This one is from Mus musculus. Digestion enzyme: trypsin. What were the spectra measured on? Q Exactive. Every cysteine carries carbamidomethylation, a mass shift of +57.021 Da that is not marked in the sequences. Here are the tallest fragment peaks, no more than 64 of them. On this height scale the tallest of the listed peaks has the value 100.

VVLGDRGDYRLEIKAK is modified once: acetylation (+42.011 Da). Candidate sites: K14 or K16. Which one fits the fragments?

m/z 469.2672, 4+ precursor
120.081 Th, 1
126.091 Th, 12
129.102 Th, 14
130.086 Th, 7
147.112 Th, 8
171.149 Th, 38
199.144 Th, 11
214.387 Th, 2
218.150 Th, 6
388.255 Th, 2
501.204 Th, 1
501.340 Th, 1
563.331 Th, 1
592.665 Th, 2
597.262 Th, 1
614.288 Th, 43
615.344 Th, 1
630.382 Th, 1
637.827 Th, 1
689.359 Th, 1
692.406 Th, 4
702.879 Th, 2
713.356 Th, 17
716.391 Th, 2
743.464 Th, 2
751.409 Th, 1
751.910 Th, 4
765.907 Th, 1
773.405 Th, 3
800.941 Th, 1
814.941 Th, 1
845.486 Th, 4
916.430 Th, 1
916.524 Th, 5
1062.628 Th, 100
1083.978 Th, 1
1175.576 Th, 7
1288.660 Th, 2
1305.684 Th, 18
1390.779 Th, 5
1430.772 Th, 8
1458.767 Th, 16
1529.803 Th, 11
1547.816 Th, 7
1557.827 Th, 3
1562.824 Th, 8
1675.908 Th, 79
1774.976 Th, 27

The ion evidence from y1 at 147.112 and y2 at 218.150 matches a modified K14 and not a modification on K16. Site: K14. Peptide: VVLGDRGDYRLEIK[Acetyl]AK.

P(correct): 0.99
Labelled peaks: 126.091: imm(K(ac)-NH3), 129.102: y1-H2O, 130.086: y1-NH3, 147.112: y1, 171.149: a2, 199.144: b2, 218.150: y2, 388.255: y3, 501.340: y4, 630.382: y5, 743.464: y6, 773.405: y13-NH3 2+, 1062.628: y8, 1390.779: y11, 1562.824: y13, 1675.908: y14, 1774.976: y15